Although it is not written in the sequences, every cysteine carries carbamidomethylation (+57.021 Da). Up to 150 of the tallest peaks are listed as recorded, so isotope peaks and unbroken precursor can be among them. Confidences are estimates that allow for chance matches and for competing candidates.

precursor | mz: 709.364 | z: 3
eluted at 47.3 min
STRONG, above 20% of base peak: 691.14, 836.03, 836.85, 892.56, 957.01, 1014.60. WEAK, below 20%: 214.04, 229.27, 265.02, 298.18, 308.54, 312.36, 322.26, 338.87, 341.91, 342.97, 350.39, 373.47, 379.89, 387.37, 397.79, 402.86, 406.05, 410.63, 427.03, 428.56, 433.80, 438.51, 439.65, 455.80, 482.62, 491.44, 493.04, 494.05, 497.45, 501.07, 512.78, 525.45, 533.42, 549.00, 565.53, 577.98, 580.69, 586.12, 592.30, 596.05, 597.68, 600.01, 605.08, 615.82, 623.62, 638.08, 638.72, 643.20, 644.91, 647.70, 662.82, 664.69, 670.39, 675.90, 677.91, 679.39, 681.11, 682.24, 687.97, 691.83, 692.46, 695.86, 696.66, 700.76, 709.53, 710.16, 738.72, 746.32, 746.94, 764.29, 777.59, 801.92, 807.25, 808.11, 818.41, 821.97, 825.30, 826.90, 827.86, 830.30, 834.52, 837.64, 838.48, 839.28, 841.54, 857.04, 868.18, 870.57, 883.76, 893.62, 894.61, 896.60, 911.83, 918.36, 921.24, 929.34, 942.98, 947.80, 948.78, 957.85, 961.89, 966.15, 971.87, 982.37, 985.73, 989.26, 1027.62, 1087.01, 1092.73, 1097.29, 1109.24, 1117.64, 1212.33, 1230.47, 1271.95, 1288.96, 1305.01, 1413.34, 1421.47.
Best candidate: VNQ(deam)IGSLTETFEAIEM(ox)AKK
Estimated confidence: medium, 70%
Runners-up: -
Precursor neutral mass: 2125.070 Da
Ion assignments:
- 214.04: b2
- 592.30: y10(2+)
- 826.90: y15-H2O(2+)
- 836.03: y15(2+)
- 892.56: y16(2+)
- 957.01: y17(2+)

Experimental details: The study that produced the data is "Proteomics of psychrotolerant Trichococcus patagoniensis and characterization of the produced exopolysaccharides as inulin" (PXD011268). Derived from Trichococcus patagoniensis. The sample: strain: DSM 18806T; material: cells; treatment: growth at 30 °C; extract: French press lysate, in-gel tryptic digest; fraction: gel slice b. The digest was prepared with trypsin. Mass spectrometer LTQ Orbitrap, fragmentation CID. The fragment scans are low resolution (about ±0.5 m/z).